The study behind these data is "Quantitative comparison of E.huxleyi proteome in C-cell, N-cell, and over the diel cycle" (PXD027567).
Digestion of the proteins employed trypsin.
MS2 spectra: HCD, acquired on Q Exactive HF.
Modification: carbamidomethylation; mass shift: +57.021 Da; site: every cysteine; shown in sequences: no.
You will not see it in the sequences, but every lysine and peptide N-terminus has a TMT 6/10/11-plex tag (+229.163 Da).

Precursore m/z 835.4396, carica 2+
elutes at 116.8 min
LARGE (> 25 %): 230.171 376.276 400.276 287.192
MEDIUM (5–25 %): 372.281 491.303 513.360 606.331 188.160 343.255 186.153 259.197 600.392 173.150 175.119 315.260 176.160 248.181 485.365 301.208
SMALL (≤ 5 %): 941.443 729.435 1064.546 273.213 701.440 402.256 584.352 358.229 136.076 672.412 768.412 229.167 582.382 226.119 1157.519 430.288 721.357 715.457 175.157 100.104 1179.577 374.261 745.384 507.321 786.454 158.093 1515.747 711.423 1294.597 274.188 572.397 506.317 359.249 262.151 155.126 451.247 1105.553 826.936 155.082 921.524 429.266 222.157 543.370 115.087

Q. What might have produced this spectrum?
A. GLLSEGYDDDK
P(correct): 0.99

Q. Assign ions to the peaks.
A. {"immonium Y": 136.08, "cleaved tag": 230.17, "a1": 259.20, "b1": 287.19, "y1-NH3": 359.25, "a2": 372.28, "y1": 376.28, "b2": 400.28, "a3": 485.37, "y2": 491.30, "b3": 513.36, "a4": 572.40, "b4-H2O": 582.38, "b4": 600.39, "y3": 606.33, "a5": 701.44, "b5-H2O": 711.42, "y4": 721.36, "b5": 729.44, "b6": 786.45, "y6": 941.44, "b8": 1064.55, "y8": 1157.52, "b9": 1179.58, "b10": 1294.60}

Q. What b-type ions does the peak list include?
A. b1, b2, b3, b4, b5, b6, b8, b9 and b10.